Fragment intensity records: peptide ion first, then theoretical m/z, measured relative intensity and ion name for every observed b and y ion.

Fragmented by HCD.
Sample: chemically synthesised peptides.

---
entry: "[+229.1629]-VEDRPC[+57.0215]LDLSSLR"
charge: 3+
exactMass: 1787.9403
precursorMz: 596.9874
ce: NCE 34
Mz: [175.119, 288.203, 329.239, 365.208, 375.235, 413.735, 458.281, 462.267, 493.750, 530.776, 550.292, 573.308, 575.351, 607.805, 608.827, 664.348, 666.340, 690.378, 707.864, 730.862, 751.380, 803.462, 807.922, 963.493, 1060.546]
int: [519, 30, 100, 360, 30, 30, 220, 130, 20, 130, 40, 280, 789, 999, 549, 120, 310, 230, 180, 90, 420, 110, 280, 50, 170]
assignment: ["y1", "y2", "b1", "b4++", "y3", "b5++", "b2", "y4", "b6++", "y9++", "b7++", "b3", "y5", "b8++", "y10++", "b9++", "y11++", "y6", "b10++", "y12++", "b11++", "y7", "b12++", "y8", "y9"]

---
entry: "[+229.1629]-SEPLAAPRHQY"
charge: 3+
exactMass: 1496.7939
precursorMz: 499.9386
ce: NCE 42
Mz: [182.081, 317.202, 446.245, 447.199, 526.309, 543.298, 603.300, 656.382, 700.353, 727.419, 771.390, 798.456, 842.427, 955.511]
int: [30, 110, 999, 40, 80, 280, 20, 260, 190, 120, 80, 50, 150, 20]
assignment: ["y1", "b1", "b2", "y3", "b8++", "b3", "y4", "b4", "y5", "b5", "y6", "b6", "y7", "y8"]

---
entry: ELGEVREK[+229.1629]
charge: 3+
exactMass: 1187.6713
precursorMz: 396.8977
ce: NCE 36
Mz: [331.213, 376.276, 380.748, 445.269, 473.780, 505.318, 530.322]
int: [120, 190, 749, 90, 999, 200, 70]
assignment: ["y3++", "y1", "y4++", "y5++", "y6++", "y2", "y7++"]

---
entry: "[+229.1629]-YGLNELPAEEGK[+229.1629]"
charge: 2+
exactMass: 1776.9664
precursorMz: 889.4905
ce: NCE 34
Mz: [376.276, 393.234, 433.297, 450.255, 562.340, 563.339, 677.382, 691.382, 762.419, 806.425, 859.472, 919.509, 972.556, 1016.561, 1087.599, 1101.599, 1215.642, 1216.641, 1328.726, 1345.684, 1385.747]
int: [120, 240, 360, 200, 200, 240, 180, 90, 70, 569, 999, 490, 170, 20, 40, 70, 100, 110, 20, 40, 100]
assignment: ["y1", "b1", "y2", "b2", "y3", "b3", "b4", "y4", "y5", "b5", "y6", "b6", "y7", "b7", "b8", "y8", "y9", "b9", "y10", "b10", "y11"]

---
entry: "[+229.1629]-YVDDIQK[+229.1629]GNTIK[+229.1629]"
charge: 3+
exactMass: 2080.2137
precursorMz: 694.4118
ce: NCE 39
Mz: [376.276, 393.234, 489.360, 492.302, 559.869, 590.407, 607.329, 623.898, 660.882, 680.440, 689.393, 704.450, 722.356, 737.953, 746.414, 761.472, 795.467, 796.938, 835.440, 845.001, 853.480, 1118.730, 1246.788, 1320.756]
int: [889, 819, 250, 260, 190, 220, 599, 150, 170, 519, 110, 120, 999, 260, 150, 400, 130, 100, 160, 170, 90, 40, 20, 30]
assignment: ["y1", "b1", "y2", "b2", "y6++", "y3", "b3", "y7++", "b7++", "y8++", "b8++", "y4", "b4", "y9++", "b9++", "y5", "y10++", "b10++", "b5", "y11++", "b11++", "y6", "y7", "b7"]

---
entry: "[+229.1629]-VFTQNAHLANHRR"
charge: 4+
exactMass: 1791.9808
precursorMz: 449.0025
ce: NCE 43
Mz: [175.119, 234.643, 291.665, 301.839, 327.183, 329.239, 383.725, 452.255, 468.279, 476.307, 487.773, 544.795, 577.355, 582.322, 608.824, 653.359, 705.413, 819.456]
int: [899, 40, 20, 50, 130, 999, 320, 180, 30, 639, 70, 50, 230, 30, 20, 60, 80, 70]
assignment: ["y1", "y3++", "y4++", "y7+++", "y5++", "b1", "y6++", "y7++", "y3", "b2", "y8++", "y9++", "b3", "y4", "y10++", "y5", "b4", "b5"]

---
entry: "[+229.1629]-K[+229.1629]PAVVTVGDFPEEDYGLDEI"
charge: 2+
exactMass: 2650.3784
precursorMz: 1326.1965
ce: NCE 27
Mz: [587.428, 709.340, 736.948, 849.995, 854.586, 914.516, 953.655, 972.030, 1053.562, 1054.703, 1082.072, 1138.614, 1153.771, 1179.505, 1196.128, 1260.649, 1325.819, 1472.888, 1498.622]
int: [729, 250, 260, 180, 250, 240, 380, 969, 659, 250, 539, 629, 390, 529, 919, 679, 999, 500, 160]
assignment: ["b1", "y6", "b10++", "b12++", "b4", "b13++", "b5", "b14++", "b15++", "b6", "b16++", "b17++", "b7", "y10", "b18++", "b19++", "b9", "b10", "y13"]

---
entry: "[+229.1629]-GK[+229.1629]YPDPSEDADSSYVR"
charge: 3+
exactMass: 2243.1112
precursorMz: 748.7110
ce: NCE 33
Mz: [175.119, 322.728, 404.260, 510.300, 602.342, 611.315, 666.864, 724.377, 797.379, 817.409, 860.925, 904.441, 912.406, 1019.593, 1035.507, 1041.448, 1225.533, 1437.613]
int: [40, 10, 50, 999, 10, 110, 20, 40, 50, 50, 10, 10, 20, 20, 10, 10, 280, 10]
assignment: ["y1", "b2++", "b3++", "b5++", "b7++", "y5", "b8++", "b9++", "y7", "b11++", "b12++", "b13++", "y8", "b5", "b15++", "y9", "y11", "y13"]

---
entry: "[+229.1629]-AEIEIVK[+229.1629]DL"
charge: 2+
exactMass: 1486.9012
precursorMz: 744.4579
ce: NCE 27
Mz: [301.207, 430.250, 543.334, 604.387, 621.397, 672.377, 678.911, 703.455, 785.461, 816.539, 884.529, 945.582, 1058.666, 1187.708]
int: [130, 190, 120, 90, 250, 130, 999, 120, 90, 90, 70, 80, 100, 70]
assignment: ["b1", "b2", "b3", "y3", "b7++", "b4", "b8++", "y4", "b5", "y5", "b6", "y6", "y7", "y8"]

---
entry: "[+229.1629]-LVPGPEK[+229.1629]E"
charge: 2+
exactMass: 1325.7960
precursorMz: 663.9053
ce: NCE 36
Mz: [343.254, 366.210, 442.323, 443.248, 492.782, 505.318, 590.379, 596.397, 634.361, 731.414, 788.435, 822.492, 885.488, 984.556]
int: [529, 20, 509, 70, 10, 90, 30, 30, 10, 120, 150, 20, 999, 110]
assignment: ["b1", "y4++", "b2", "y6++", "y7++", "y2", "b7++", "b4", "y3", "y4", "y5", "b6", "y6", "y7"]

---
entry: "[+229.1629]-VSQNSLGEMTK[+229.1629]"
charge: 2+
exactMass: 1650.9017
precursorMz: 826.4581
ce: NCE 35
Mz: [329.239, 376.276, 416.271, 477.323, 544.329, 608.364, 658.372, 737.406, 745.404, 794.428, 858.488, 907.512, 915.510, 994.544, 1044.552, 1108.587, 1175.593, 1236.646, 1276.641, 1323.678]
int: [999, 719, 330, 509, 310, 589, 440, 240, 500, 799, 370, 330, 170, 519, 450, 370, 210, 130, 140, 689]
assignment: ["b1", "y1", "b2", "y2", "b3", "y3", "b4", "y4", "b5", "y5", "b6", "y6", "b7", "y7", "b8", "y8", "b9", "y9", "b10", "y10"]

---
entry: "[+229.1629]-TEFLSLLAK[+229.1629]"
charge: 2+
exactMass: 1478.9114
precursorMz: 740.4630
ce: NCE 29
Mz: [331.218, 376.276, 447.313, 460.260, 560.397, 607.329, 673.481, 720.413, 760.513, 807.445, 920.529, 1020.665, 1033.613, 1104.650, 1149.708]
int: [270, 999, 669, 350, 320, 280, 210, 809, 629, 350, 320, 559, 280, 230, 240]
assignment: ["b1", "y1", "y2", "b2", "y3", "b3", "y4", "b4", "y5", "b5", "b6", "y7", "b7", "b8", "y8"]

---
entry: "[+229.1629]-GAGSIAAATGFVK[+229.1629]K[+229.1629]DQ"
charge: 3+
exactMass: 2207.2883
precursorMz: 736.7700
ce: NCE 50
Mz: [120.081, 147.076, 287.192, 358.229, 415.250, 502.282, 615.366, 619.361, 686.403, 757.441, 828.478, 929.525, 976.619, 986.547, 1133.615]
int: [220, 10, 400, 250, 350, 999, 440, 70, 420, 200, 70, 30, 20, 40, 20]
assignment: ["immonium F", "y1", "b1", "b2", "b3", "b4", "b5", "y3", "b6", "b7", "b8", "b9", "y4", "b10", "b11"]

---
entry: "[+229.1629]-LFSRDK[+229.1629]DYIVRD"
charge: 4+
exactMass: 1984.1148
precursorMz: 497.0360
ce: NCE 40
Mz: [134.045, 290.146, 343.254, 367.232, 389.214, 402.585, 424.745, 440.927, 490.323, 495.282, 502.298, 532.977, 548.297, 565.999, 569.327, 577.355, 626.840, 660.887, 665.362, 742.419, 780.389, 798.961]
int: [30, 40, 220, 40, 120, 30, 70, 999, 170, 160, 150, 100, 20, 120, 130, 80, 110, 30, 460, 40, 70, 20]
assignment: ["y1", "y2", "b1", "b4++", "y3", "b6+++", "b5++", "b7+++", "b2", "b8+++", "y4", "b9+++", "y11+++", "b10+++", "y7++", "b3", "y8++", "b7++", "y5", "b8++", "y6", "b9++"]